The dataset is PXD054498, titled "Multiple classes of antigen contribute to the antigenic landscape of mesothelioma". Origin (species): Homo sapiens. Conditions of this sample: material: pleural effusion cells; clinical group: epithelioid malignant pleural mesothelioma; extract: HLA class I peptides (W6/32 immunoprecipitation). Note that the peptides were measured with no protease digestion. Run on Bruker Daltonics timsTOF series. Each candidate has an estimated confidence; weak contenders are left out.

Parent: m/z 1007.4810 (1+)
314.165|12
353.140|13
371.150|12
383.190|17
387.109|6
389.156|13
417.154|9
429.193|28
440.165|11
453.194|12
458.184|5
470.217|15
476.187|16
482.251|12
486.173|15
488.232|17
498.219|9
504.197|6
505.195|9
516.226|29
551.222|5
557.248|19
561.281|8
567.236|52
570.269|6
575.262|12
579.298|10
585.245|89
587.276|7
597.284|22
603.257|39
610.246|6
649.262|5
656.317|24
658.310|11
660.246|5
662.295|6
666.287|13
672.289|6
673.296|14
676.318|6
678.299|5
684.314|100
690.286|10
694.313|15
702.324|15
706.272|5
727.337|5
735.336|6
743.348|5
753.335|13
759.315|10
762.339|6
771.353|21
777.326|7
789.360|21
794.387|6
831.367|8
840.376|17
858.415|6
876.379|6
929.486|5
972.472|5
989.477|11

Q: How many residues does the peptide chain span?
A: Its length is 10 residues.

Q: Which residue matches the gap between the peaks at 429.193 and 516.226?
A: It works out to 87.033, which fits serine (S) (residue mass 87.032).

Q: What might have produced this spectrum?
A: DVVDSSVSSL [99%]

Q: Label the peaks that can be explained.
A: {"y6": 579.30, "y7": 694.31, "b3": 314.17, "b4": 429.19, "b5": 516.23, "b6": 603.26, "b7": 702.32, "b8": 789.36, "b9": 876.38, "y6-H2O": 561.28, "y7-H2O": 676.32, "b5-H2O": 498.22, "b6-H2O": 585.25, "b7-H2O": 684.31, "b8-H2O": 771.35, "a5": 488.23, "a6": 575.26, "parent-H2O": 989.48}

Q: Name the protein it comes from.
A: Unconventional myosin-IXa (MYO9A, B2RTY4), residues 2427 to 2436.

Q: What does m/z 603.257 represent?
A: m/z 603.257 is identified as b6, representing the first 6 residues (DVVDSS), charge 1+.

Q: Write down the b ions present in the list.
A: b3, b4, b5, b6, b7, b8 and b9.